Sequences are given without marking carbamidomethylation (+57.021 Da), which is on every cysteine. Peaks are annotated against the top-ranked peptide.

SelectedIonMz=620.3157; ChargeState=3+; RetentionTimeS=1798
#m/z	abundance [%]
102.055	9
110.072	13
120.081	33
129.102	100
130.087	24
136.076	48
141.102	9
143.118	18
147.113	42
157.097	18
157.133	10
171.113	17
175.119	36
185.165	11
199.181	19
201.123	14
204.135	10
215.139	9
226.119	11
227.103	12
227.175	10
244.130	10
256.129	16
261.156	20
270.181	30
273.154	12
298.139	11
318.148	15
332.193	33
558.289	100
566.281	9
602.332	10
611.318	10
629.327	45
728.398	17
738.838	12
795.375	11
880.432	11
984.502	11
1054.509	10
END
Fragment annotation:
147.113,y1
204.135,y3++
984.502,y8
738.838,y12++
880.432,y15++
728.398,b7
129.102,y1-H2O
130.087,y1-NH3
185.165,a2
270.181,AVV internal
120.081,immonium F
Ranked matches:
  VIAVVMDM[Oxidation]FTDVDIFK 65%
  VIAVVM[Oxidation]DMFTDVDIFK 15%
  other 20%
Positional isomers that this scan does not fully resolve.
Measured neutral mass: 1857.925 Da

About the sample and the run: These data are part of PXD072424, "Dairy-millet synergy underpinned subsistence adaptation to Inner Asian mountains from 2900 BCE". The sample comes from Homo sapiens. Recorded for this sample: material: dental calculus; extract: EDTA demineralization, FASP tryptic digest. The digestion used trypsin. The mass spectrometer was Q Exactive HF.